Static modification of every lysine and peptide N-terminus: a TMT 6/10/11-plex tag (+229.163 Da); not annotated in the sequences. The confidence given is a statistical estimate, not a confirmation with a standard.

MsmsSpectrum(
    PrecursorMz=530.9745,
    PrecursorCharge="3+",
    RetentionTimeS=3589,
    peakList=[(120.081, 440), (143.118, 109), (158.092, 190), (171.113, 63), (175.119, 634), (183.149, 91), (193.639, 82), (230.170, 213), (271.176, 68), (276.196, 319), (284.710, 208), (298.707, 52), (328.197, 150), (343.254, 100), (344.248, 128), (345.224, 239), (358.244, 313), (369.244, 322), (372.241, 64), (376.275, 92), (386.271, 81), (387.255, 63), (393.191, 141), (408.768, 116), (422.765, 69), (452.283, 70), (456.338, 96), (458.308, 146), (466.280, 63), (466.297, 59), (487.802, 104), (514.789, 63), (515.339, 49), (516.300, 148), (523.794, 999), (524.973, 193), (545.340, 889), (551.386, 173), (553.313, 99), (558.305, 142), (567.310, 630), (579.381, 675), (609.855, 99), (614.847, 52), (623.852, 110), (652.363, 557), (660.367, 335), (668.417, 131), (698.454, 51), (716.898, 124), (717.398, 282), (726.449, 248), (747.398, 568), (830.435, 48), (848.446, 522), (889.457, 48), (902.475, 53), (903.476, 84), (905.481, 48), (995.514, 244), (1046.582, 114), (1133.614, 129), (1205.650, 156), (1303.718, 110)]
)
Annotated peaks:
175.119 → y1 +R
345.224 → y3 +GI
458.308 → y4 +I
545.340 → y5 +S
660.367 → y6 +D
747.398 → y7 +S
848.446 → y8 +T
995.514 → y9 +F
1205.650 → y11 +PI
386.271 → b1 +R
193.639 → b1²⁺
298.707 → b3²⁺ +PI
372.241 → b4²⁺ +F
422.765 → b5²⁺ +T
466.280 → b6²⁺ +S
1046.582 → b7 +D
523.794 → b7²⁺
1133.614 → b8 +S
567.310 → b8²⁺
623.852 → b9²⁺ +I
1303.718 → b10 +G
652.363 → b10²⁺
158.092 → y1-NH3
271.176 → y2-NH3
328.197 → y3-NH3
830.435 → y8-H2O
466.297 → b2-NH3
579.381 → b3-NH3
726.449 → b4-NH3
514.789 → b7-H2O²⁺
558.305 → b8-H2O²⁺
614.847 → b9-H2O²⁺
524.973 → precursor-H2O³⁺
143.118 → int. IG-CO
171.113 → int. IG
120.081 → immonium F
230.170 → tag ion
Top hit: RPIFTSDSIGIR
Confidence: almost certain, 99%
Modified residues: only the fixed ones | Precursor mass error: -4.7 ppm | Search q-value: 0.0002 | Protein: Lysosomal thioesterase PPT2 homolog (Ppt2, Q9VKH6) | Protein positions: 240-251 | Neutral mass: 1589.902 Da | Order not fixed by the main ion series: P2-I3

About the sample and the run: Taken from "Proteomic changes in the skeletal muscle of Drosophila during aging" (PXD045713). The sample derives from Drosophila melanogaster. The sample: run type: fraction series; strain: w1118; material: thorax (skeletal muscle), male; mixed conditions: age 1 week and 8 weeks; fraction: 1. Digestion was done with trypsin. Mass spectrometer Orbitrap Fusion, fragmentation HCD.